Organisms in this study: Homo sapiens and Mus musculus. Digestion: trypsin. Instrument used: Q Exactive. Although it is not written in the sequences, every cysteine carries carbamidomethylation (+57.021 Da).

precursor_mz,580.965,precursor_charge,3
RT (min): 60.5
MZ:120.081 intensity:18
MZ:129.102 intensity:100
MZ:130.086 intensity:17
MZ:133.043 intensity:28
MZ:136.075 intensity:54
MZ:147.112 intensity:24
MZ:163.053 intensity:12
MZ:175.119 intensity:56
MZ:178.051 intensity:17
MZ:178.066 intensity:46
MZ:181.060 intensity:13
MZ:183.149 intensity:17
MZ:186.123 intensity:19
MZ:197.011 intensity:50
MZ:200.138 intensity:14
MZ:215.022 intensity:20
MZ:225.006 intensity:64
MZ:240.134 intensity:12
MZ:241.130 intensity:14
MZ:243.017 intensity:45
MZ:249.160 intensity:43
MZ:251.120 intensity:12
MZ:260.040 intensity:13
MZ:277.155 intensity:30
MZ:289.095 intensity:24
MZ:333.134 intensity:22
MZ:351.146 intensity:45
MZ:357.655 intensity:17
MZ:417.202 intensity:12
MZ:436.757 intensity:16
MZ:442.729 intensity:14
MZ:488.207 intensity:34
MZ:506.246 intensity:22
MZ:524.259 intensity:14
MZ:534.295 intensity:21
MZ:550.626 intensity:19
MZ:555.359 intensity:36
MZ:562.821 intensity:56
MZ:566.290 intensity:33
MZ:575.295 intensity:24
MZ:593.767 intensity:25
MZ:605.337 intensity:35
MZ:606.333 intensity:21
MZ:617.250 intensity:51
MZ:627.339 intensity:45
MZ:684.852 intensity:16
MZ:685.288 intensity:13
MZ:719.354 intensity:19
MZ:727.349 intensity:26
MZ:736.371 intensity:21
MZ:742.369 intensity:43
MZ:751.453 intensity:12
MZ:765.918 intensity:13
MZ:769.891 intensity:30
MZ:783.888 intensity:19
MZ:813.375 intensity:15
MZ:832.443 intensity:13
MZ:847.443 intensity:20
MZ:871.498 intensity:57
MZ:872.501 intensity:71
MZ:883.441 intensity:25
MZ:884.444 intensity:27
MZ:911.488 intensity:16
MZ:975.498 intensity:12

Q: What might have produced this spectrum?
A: TRDDEPVCGRPLGIR (0.99)

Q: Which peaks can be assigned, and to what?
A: 133.04 -> immonium C(cam) | 175.12 -> y1 | 241.13 -> b2-NH3 | 357.66 -> b6^2 | 488.21 -> b4 | 555.36 -> y5 | 562.82 -> y10^2 | 575.30 -> precursor-NH3^3 | 593.77 -> b10^2 | 617.25 -> b5 | 627.34 -> y11^2 | 684.85 -> y12^2 | 727.35 -> b13^2 | 742.37 -> y13^2 | 751.45 -> y7-NH3 | 783.89 -> b14^2 | 813.38 -> b7 | 911.49 -> y8-NH3

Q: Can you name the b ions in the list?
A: b4, b5, b6, b7, b10, b13 and b14.